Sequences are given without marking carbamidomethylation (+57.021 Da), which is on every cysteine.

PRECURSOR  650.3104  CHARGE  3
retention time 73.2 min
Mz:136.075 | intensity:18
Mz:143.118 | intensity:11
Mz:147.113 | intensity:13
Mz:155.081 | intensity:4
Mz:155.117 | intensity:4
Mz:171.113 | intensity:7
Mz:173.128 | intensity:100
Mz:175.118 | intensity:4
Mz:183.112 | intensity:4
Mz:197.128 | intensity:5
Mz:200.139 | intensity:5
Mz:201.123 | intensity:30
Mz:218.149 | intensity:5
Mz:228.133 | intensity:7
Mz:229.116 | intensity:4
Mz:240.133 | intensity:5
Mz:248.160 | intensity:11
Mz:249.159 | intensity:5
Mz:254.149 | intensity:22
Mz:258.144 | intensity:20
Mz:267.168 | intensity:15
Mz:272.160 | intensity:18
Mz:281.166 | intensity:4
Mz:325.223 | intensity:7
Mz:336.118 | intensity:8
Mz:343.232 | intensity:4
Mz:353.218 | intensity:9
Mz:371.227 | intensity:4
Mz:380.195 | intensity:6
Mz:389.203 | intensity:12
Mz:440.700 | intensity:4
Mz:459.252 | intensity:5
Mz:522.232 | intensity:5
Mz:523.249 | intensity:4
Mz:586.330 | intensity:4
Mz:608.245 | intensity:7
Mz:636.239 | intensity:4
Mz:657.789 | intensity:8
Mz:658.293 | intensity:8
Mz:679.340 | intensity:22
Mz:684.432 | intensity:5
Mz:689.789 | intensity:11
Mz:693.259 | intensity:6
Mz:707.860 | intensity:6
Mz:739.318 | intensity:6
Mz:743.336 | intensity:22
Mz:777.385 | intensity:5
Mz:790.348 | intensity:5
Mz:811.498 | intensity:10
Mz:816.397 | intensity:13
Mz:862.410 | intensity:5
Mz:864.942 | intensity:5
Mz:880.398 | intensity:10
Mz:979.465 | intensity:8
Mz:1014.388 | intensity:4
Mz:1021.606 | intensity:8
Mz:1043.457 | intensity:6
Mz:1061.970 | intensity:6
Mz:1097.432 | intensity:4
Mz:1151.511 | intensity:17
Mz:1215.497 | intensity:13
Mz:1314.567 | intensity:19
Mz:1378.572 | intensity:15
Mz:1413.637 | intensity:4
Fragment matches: 136.08 [imm(Y)], 143.12 [GL-CO internal], 147.11 [y_1], 171.11 [GL internal], 173.13 [a_2], 183.11 [b_2-H2O], 200.14 [y_2-H2O], 201.12 [b_2], 218.15 [y_2], 240.13 [b_3-H2O], 254.15 [GLT-H2O internal], 258.14 [b_3], 272.16 [GLT internal], 336.12 [YGD internal], 343.23 [a_4], 353.22 [b_4-H2O], 371.23 [b_4], 440.70 [y_8++], 459.25 [y_5-CH4SO], 522.23 [y_9++], 523.25 [y_5], 657.79 [y_12-CH4SO++], 658.29 [y_12-CH4SO++ isotope], 679.34 [y_7-CH4SO], 689.79 [y_12++], 739.32 [y_13++], 743.34 [y_7], 816.40 [y_8-CH4SO], 880.40 [y_8], 979.47 [y_9-CH4SO], 1043.46 [y_9], 1151.51 [y_11-CH4SO], 1215.50 [y_11], 1314.57 [y_12-CH4SO], 1378.57 [y_12], 1413.64 [y_13-CH4SO]
ID: TVGLTVYGDYHGYSAM(ox)AK
Match confidence: very strong
Modified residues: oxidation on M16
Chemical formula: C87H129N21O28S
Error: +2.9 ppm
Bond coverage: 12 of 17
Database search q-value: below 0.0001
From protein: AASS (MEDL_1587, A0A8S3PRE3)
Residues: 866-883
Organism: Mytilus edulis
Stretches of unproven order: T1-V2, G8-D9, G12-Y13, S14-M16

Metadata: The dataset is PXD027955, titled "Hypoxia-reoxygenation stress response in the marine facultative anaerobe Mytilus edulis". The sample material stems from Mytilus edulis. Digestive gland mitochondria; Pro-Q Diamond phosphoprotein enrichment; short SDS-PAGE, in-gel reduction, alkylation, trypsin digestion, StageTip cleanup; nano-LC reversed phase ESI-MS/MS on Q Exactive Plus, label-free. The sample: material: digestive gland mitochondria; extract: phosphoprotein enrichment; treatment: normoxic control. Proteins were proteolysed with trypsin.